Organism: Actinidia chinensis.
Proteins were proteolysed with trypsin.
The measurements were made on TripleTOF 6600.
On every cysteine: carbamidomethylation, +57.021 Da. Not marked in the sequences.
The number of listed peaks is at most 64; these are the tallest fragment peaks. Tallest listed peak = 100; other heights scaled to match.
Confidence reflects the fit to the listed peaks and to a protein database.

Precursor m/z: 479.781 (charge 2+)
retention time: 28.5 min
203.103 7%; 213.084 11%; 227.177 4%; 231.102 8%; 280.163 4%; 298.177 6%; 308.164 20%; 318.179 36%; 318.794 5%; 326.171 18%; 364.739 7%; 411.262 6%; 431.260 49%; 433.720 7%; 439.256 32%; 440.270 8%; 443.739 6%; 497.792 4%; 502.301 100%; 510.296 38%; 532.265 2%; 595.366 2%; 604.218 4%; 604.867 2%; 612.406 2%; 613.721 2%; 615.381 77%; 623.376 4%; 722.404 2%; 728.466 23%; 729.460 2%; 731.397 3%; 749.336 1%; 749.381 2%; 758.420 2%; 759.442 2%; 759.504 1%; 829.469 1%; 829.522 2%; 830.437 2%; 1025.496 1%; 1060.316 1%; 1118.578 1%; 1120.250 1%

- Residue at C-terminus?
  The residue is lysine (K).

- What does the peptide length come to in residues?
  Its length is 10 residues.

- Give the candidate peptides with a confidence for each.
  1. ETILALGGGK | secure

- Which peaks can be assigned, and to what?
  318.179 [y4] | 431.260 [y5] | 502.301 [y6] | 615.381 [y7] | 728.466 [y8] | 364.739 [y8²⁺] | 829.522 [y9] | 231.102 [b2] | 213.084 [b2-H2O] | 326.171 [b3-H2O] | 439.256 [b4-H2O] | 510.296 [b5-H2O] | 623.376 [b6-H2O] | 203.103 [a2] | 227.177 [internal-IL]